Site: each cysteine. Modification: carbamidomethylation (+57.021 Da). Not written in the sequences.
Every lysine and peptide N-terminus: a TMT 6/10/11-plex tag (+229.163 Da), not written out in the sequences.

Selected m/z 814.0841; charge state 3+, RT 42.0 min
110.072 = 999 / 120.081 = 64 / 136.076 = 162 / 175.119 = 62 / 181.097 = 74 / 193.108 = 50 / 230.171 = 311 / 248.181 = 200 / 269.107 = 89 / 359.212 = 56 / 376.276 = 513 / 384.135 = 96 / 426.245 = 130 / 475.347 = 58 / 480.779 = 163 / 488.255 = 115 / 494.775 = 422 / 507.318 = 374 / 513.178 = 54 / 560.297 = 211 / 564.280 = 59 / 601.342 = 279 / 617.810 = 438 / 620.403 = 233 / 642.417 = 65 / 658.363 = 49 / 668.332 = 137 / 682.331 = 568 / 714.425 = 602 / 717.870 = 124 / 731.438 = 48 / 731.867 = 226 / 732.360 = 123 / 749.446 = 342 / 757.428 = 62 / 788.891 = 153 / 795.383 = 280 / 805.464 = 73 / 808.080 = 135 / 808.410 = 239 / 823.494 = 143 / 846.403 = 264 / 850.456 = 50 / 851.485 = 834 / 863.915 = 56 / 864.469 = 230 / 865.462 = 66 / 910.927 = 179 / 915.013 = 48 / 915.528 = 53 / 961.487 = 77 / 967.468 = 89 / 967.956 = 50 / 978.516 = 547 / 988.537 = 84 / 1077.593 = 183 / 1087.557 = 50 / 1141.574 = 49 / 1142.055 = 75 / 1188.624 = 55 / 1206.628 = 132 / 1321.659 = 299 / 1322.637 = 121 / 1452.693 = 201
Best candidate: EELIHHMDEVNDELMK [0.99]
PTMs: only the fixed ones; Precursor mass error: +5.1 ppm; Explained intensity: 83%; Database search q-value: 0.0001; Measured neutral mass: 2439.230 Da
Annotated peaks: 110.072 imm. H | 230.171 tag ion | 269.107 internal HM | 359.212 b1 | 376.276 y1 | 384.135 internal HMD | 426.245 b5++ | 488.255 b2 | 494.775 b6++ | 507.318 y2 | 513.178 internal HMDE | 560.297 b7++ | 601.342 b3 | 617.810 b8++ | 620.403 y3 | 682.331 b9++ | 714.425 b4 | 731.438 y4-H2O | 731.867 b10++ | 749.446 y4 | 788.891 b11++ | 795.383 y11++ | 808.080 precursor-H2O+++ | 808.410 precursor-NH3+++ | 823.494 a5 | 846.403 b12++ | 851.485 b5 | 863.915 y12++ | 864.469 y5 | 910.927 b13++ | 961.487 y6-NH3 | 967.468 b14++ | 978.516 y6 | 988.537 b6 | 1077.593 y7 | 1188.624 y8-H2O | 1206.628 y8 | 1321.659 y9 | 1452.693 y10

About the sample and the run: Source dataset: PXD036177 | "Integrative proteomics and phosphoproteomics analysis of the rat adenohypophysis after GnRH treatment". The sample was taken from Rattus norvegicus. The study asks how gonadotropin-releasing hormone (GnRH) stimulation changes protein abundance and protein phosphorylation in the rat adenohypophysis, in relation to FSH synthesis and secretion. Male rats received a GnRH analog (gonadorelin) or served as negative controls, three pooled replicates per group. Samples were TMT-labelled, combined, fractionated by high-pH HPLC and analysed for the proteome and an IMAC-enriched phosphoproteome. The sample: material: adenohypophysis; multiplexed conditions: negative control and GnRH (gonadorelin) treated. The proteins underwent trypsin digestion. The fragmentation method was HCD, and the measurements were made on Q Exactive HF.